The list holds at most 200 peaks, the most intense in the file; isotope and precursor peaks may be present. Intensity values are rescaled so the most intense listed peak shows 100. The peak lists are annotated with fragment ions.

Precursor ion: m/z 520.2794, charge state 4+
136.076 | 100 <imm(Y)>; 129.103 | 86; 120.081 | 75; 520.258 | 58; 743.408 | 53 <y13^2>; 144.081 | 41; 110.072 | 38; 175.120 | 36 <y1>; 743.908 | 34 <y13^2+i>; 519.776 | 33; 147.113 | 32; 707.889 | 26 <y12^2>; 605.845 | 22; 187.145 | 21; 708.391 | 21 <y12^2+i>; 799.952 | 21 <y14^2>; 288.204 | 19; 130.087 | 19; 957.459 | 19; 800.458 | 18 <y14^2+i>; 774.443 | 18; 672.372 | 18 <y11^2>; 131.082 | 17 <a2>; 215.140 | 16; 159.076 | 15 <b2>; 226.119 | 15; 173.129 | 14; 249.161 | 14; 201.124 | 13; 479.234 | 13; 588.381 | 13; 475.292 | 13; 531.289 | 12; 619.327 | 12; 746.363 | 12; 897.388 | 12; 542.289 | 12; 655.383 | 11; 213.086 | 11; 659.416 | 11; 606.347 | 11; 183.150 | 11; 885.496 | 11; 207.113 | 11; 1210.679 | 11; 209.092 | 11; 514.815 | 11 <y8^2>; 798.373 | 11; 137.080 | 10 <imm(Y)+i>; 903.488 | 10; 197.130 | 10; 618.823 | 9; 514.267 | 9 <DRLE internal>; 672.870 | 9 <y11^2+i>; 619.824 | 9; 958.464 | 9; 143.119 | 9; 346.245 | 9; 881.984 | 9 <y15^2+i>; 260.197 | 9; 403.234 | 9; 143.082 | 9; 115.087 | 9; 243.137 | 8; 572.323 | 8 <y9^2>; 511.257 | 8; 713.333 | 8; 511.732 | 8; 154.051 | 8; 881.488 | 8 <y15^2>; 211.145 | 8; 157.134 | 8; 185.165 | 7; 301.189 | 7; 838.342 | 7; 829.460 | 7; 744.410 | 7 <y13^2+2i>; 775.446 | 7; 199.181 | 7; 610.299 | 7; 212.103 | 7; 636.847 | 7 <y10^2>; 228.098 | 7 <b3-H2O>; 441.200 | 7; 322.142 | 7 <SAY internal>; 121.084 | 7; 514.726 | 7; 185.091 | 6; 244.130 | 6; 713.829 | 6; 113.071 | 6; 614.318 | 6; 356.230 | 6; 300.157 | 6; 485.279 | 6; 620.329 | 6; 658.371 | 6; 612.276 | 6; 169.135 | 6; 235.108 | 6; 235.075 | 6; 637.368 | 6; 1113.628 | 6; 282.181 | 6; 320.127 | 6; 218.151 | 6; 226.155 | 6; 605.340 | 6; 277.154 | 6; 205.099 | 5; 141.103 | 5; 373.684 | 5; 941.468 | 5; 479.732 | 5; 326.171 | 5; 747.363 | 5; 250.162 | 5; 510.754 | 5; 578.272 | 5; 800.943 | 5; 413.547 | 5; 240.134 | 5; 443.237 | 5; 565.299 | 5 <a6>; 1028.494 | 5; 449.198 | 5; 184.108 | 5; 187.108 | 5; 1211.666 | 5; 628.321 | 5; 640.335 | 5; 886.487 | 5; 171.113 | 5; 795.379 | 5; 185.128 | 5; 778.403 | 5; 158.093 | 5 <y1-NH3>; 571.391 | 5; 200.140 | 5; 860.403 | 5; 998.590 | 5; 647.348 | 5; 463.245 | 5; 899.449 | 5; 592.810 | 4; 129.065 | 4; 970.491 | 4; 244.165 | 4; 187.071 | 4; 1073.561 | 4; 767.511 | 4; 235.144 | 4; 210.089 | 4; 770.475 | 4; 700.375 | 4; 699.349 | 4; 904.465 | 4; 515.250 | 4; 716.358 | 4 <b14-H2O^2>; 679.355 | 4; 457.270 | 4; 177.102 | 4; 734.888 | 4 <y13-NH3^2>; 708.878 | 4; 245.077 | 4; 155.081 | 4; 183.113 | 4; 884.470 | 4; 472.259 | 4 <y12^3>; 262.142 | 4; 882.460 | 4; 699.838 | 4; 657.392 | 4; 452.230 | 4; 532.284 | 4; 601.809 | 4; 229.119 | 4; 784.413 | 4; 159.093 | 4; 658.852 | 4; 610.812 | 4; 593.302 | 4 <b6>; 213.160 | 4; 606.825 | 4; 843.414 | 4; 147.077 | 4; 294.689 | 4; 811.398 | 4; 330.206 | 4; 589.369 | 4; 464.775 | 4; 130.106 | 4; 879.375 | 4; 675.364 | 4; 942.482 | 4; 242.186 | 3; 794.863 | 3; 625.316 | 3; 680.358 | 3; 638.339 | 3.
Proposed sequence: ASSAYLAAAEDKDRLELVR
Estimated confidence: 99%
Other possibilities: none
Mods: none
Elemental formula: C89H148N26O31
Calculated mass: 2077.0804 Da
Matched intensity: 24%
Bonds covered: 10 of 18
Protein: TBC1 domain family member 2A (TBC1D2, Q9BYX2)
Position in protein: 345-363
Organism: Homo sapiens
Neutral mass: 2077.088 Da

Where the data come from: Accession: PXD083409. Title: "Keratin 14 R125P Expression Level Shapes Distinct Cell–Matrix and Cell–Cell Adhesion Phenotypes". organism=Homo sapiens. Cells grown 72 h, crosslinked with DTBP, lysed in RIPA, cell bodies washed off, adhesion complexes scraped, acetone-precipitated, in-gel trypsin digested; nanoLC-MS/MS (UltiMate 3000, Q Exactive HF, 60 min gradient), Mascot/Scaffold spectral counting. Recorded for this sample: material: integrin adhesion complexes from keratinocytes; time: 72 h culture; extract: DTBP-crosslinked integrin adhesion complex isolation, in-gel trypsin digestion. Proteins were subjected to digestion with trypsin. Source instrument: Q Exactive HF.